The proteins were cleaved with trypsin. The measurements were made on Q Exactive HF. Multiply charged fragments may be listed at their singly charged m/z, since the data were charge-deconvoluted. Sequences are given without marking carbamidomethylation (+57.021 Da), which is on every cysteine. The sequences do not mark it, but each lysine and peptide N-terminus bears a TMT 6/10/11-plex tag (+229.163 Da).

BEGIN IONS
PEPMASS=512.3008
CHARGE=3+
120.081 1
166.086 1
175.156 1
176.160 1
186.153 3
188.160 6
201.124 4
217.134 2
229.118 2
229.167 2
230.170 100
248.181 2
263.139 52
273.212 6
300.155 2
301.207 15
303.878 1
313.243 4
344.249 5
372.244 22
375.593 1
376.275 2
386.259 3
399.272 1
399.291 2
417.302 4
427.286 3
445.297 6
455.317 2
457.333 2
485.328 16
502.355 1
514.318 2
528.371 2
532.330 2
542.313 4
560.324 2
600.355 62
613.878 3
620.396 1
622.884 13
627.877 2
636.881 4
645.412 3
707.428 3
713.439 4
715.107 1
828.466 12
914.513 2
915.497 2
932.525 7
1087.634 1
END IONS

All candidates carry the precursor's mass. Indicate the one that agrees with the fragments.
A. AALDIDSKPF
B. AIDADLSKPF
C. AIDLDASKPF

Answer: A
b and y ions matched in the spectrum: 12 for A, 9 for B and 8 for C.

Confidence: high
Matched peaks:
cleaved tag 230.170
b4 600.355
y2 263.139
b2 372.244
b3 485.328
b1 301.207
b6 828.466
a1 273.212
internal SK 445.297
a2 344.249
internal DSK-H2O 542.313
b8 2+ 636.881
internal SK-CO 417.302
internal LD-CO 201.124
b5 713.439
internal SK-H2O 427.286
y4 707.428
internal DSK 560.324
internal LD 229.118
internal KP 455.317
a3 457.333
b7 915.497
b8-H2O 2+ 627.877
internal ALD 300.155
imm. F 120.081
y1 166.086
y3 620.396